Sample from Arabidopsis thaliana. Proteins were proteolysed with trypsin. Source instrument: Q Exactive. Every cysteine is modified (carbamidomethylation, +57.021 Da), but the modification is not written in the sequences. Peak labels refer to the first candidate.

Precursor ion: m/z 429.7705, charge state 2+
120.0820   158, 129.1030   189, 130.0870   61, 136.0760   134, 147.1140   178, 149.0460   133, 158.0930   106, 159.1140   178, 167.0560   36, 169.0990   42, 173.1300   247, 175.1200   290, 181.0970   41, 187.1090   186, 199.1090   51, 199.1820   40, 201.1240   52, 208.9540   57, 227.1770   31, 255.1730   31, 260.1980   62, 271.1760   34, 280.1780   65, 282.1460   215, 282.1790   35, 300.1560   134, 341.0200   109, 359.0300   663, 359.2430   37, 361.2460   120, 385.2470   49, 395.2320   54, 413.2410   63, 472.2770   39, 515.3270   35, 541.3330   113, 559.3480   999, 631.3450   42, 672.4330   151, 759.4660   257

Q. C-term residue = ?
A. K, that is, lysine.

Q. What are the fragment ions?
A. 147.1140 (y1 +K), 260.1980 (y2 +L), 361.2460 (y3 +T), 559.3480 (y5 +PT), 280.1780 (y5(2+)), 672.4330 (y6 +I), 759.4660 (y7 +S), 187.1090 (b2 +VS), 129.1030 (y1-H2O), 130.0870 (y1-NH3), 541.3330 (y5-H2O), 271.1760 (y5-H2O(2+)), 169.0990 (b2-H2O), 159.1140 (a2), 173.1300 (SI-CO internal), 181.0970 (PT-H2O internal), 199.1090 (PT internal), 201.1240 (SI internal), 282.1460 (PTT-H2O internal), 300.1560 (PTT internal), 413.2410 (IPTT internal)

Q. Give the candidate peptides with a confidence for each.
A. VSIPTTLK
Match probability: 0.99
Other contenders: none

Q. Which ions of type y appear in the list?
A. y1, y2, y3, y5, y6 and y7.

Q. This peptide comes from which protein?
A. Protein phosphatase methylesterase 1 (At4g10050, A0A654FMS2), residues 229 to 236 (shared; other genes: 4).

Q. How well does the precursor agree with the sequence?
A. We calculate m/z 429.7684, so the error is +4.9 ppm.